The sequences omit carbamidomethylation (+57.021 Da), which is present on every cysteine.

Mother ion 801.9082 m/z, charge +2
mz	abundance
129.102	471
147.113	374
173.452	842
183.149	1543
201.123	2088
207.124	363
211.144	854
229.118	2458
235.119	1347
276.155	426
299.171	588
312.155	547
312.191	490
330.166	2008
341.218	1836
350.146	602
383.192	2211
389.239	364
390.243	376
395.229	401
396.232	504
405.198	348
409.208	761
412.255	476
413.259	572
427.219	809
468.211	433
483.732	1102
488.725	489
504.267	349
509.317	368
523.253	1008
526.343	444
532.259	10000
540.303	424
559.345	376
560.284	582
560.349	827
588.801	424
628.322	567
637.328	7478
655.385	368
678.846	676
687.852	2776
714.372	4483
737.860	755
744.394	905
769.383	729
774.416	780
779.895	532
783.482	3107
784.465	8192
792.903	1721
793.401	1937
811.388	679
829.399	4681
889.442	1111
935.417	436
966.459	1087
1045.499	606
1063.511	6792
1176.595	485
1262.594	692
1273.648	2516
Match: DITPLPHN(+0.98)GCRPPK (prob. 99%)
Monoisotopic mass: 1601.7984 Da | Explained intensity: 71% | Bonds covered: 10 of 13 | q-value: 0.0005 | Measured neutral mass: 1601.802 Da | Residues the ladder does not order: G9-R11
Explained peaks: y1-H2O (129.102) | y1 (147.113) | internal-PL-CO (183.149) | a2 (201.123) | internal-PH-CO (207.124) | internal-PL (211.144) | b2 (229.118) | internal-PH (235.119) | b3-H2O (312.155) | internal-ITP (312.191) | b3 (330.166) | y3 (341.218) | internal-PHN(+0.98) (350.146) | b4-H2O (409.208) | b4 (427.219) | y8++ (483.732) | y9++ (532.259) | b5 (540.303) | internal-PLPHN(+0.98) (560.284) | y10++ (588.801) | y11++ (637.328) | y12-H2O++ (678.846) | y12++ (687.852) | y6 (714.372) | y13++ (744.394) | b7 (774.416) | precursor-H2O++ (792.903) | precursor-NH3++ (793.401) | y7 (829.399) | b8 (889.442) | y8 (966.459) | y9 (1063.511) | y10 (1176.595) | b11 (1262.594) | y11 (1273.648)

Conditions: Species in the dataset: Sulfurospirillum multivorans and Sulfurospirillum cavolei NBRC 109482. The sample: material: cells; extract: crude extract, short SDS gel cleanup. Enzymatic digestion was performed using trypsin. Which instrument and fragmentation? Orbitrap Fusion and HCD.